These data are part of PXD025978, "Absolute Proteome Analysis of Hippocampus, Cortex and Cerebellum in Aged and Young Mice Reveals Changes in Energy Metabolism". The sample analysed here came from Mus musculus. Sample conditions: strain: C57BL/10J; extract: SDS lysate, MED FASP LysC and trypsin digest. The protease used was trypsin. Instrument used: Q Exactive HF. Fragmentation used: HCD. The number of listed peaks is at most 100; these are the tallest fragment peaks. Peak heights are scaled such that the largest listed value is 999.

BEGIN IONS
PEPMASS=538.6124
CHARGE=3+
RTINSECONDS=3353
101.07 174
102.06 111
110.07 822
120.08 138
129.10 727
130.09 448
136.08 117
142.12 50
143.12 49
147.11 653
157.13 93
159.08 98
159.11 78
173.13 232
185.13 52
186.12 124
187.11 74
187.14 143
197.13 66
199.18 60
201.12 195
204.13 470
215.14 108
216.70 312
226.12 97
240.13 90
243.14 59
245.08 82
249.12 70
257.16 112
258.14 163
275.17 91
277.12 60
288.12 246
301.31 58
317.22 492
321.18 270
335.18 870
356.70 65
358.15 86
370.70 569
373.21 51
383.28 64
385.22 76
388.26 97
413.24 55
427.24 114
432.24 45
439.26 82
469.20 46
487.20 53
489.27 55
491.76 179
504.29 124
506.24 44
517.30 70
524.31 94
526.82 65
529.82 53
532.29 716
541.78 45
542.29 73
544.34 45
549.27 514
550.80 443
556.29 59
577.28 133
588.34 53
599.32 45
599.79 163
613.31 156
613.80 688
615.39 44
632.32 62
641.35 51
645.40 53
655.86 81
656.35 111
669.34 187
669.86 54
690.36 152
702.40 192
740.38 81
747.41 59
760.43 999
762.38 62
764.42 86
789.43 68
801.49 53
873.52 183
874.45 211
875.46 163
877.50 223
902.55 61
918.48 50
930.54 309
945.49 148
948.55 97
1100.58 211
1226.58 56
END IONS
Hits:
  REVFHALEDELQK (99%)
Formula: C71H112N20O23; Calculated mass: 1612.8209 Da; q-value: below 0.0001; Source protein: Dystonin (Dst, Q91ZU6); Location: 1225-1237; Neutral mass: 1612.815 Da; Order not fixed by the main ion series: R1-V3
Fragment annotation:
  101.07 immonium Q
  102.06 immonium E
  110.07 immonium H
  120.08 immonium F
  129.10 y1-H2O
  130.09 y1-NH3
  147.11 y1
  157.13 int(AL-CO)
  185.13 int(AL)
  215.14 int(LE-CO)
  243.14 int(LE)
  245.08 int(ED)
  257.16 y2-H2O
  258.14 y2-NH3
  275.17 y2
  335.18 b5++
  370.70 b6++
  385.22 b3
  388.26 y3
  427.24 b7++
  487.20 int(LEDE)
  491.76 b8++
  504.29 a4
  517.30 y4
  532.29 b4
  541.78 y9++
  549.27 b9++
  613.80 b10++
  632.32 y5
  641.35 a5
  669.34 b5
  740.38 b6
  874.45 y7
  945.49 y8
  1226.58 b10